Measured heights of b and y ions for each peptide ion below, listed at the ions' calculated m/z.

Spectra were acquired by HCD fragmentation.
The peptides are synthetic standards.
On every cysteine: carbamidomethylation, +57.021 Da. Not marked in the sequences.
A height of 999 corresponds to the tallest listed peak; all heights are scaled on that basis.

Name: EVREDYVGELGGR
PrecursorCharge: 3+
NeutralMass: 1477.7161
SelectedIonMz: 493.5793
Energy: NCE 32
masses: [175.119, 201.627, 232.140, 289.162, 385.219, 402.246, 514.262, 531.289, 588.310, 625.810, 629.289, 687.378, 792.352, 891.421, 948.442, 1077.485]
heights: [60, 30, 20, 390, 50, 410, 10, 120, 999, 20, 410, 60, 579, 70, 70, 70]
annotation: ["y1", "y4 2+", "y2", "y3", "b3", "y4", "b4", "y5", "y6", "y11 2+", "b5", "y7", "b6", "b7", "b8", "b9"]

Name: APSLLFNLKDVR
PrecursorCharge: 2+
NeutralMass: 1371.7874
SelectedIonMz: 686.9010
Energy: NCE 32
masses: [169.097, 175.119, 256.129, 274.187, 369.213, 372.722, 389.214, 446.256, 482.297, 502.798, 517.309, 559.340, 602.856, 629.366, 630.393, 651.382, 743.409, 744.436, 856.493, 891.505, 1004.589, 1099.615, 1117.673, 1198.683, 1204.705]
heights: [240, 210, 340, 619, 280, 40, 170, 90, 140, 130, 150, 150, 150, 50, 160, 450, 20, 440, 30, 999, 599, 110, 140, 20, 360]
annotation: ["b2", "y1", "b3", "y2", "b4", "y6 2+", "y3", "y7 2+", "b5", "y8 2+", "y4", "y9 2+", "y10 2+", "b6", "y5", "y11 2+", "b7", "y6", "b8", "y7", "y8", "b10", "y9", "b11", "y10"]

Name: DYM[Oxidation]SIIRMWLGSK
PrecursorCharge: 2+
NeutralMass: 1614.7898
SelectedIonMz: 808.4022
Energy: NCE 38
masses: [147.113, 234.145, 279.098, 291.166, 404.250, 426.133, 448.221, 513.165, 552.323, 590.330, 595.839, 669.357, 721.370, 750.889, 877.471, 895.434, 990.555, 1026.475, 1103.639, 1190.671, 1212.554, 1325.638, 1382.660]
heights: [669, 599, 500, 999, 430, 340, 100, 40, 110, 120, 90, 30, 140, 40, 360, 120, 559, 130, 260, 709, 100, 40, 30]
annotation: ["y1", "y2", "b2", "y3", "y4", "b3", "b7 2+", "b4", "y9 2+", "y5", "y10 2+", "y11 2+", "y6", "y12 2+", "y7", "b7", "y8", "b8", "y9", "y10", "b9", "b10", "b11"]

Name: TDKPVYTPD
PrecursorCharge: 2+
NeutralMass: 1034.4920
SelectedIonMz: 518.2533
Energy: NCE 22
masses: [217.082, 231.098, 332.145, 345.177, 403.208, 451.735, 541.298, 691.330, 704.361, 805.409, 819.425]
heights: [20, 999, 110, 20, 20, 20, 30, 20, 100, 599, 30]
annotation: ["b2", "y2", "y3", "b3", "b7 2+", "b8 2+", "b5", "y6", "b6", "b7", "y7"]

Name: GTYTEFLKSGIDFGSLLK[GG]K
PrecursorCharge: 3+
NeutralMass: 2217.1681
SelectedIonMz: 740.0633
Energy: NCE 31
masses: [147.113, 159.076, 322.140, 351.729, 380.240, 389.251, 423.187, 453.774, 502.335, 511.287, 552.230, 615.419, 699.298, 702.451, 703.904, 759.472, 812.383, 833.980, 898.501, 906.541, 949.025, 1021.568, 1030.557, 1084.531, 1191.673, 1197.615, 1278.705, 1312.642, 1406.800]
heights: [220, 170, 50, 50, 60, 559, 170, 180, 529, 50, 80, 250, 50, 410, 450, 999, 80, 809, 679, 450, 949, 559, 380, 150, 130, 90, 270, 200, 70]
annotation: ["y1", "b2", "b3", "y5 2+", "y6 2+", "y2", "b4", "y7 2+", "y3", "y8 2+", "b5", "y4", "b6", "y5", "y12 2+", "y6", "b7", "y14 2+", "y15 2+", "y7", "y16 2+", "y8", "y17 2+", "b10", "y10", "b11", "y11", "b12", "y12"]

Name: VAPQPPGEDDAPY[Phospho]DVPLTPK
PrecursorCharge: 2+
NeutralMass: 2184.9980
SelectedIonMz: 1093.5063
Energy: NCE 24
masses: [244.166, 345.213, 396.224, 493.277, 555.350, 654.419, 776.394, 895.898, 1006.448, 1008.454, 1043.972, 1077.485, 1109.528, 1180.565, 1295.592, 1631.662, 1693.736, 1790.788]
heights: [40, 10, 60, 10, 70, 30, 10, 919, 20, 999, 40, 10, 30, 40, 10, 20, 10, 40]
annotation: ["y2", "y3", "b4", "b5", "y5", "y6", "b8", "y16 2+", "b10", "y18 2+", "y19 2+", "b11", "y9", "y10", "y11", "b15", "y15", "y16"]

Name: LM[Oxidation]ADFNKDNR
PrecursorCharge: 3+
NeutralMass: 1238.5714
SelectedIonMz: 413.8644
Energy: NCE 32
masses: [175.119, 261.127, 266.646, 289.162, 323.667, 397.201, 404.189, 447.191, 454.715, 490.233, 532.284, 563.751, 646.327, 793.395, 908.422, 979.459]
heights: [110, 80, 60, 999, 80, 210, 410, 60, 150, 210, 330, 110, 350, 240, 210, 50]
annotation: ["y1", "b2", "y4 2+", "y2", "y5 2+", "y6 2+", "y3", "b4", "y7 2+", "y8 2+", "y4", "y9 2+", "y5", "y6", "y7", "y8"]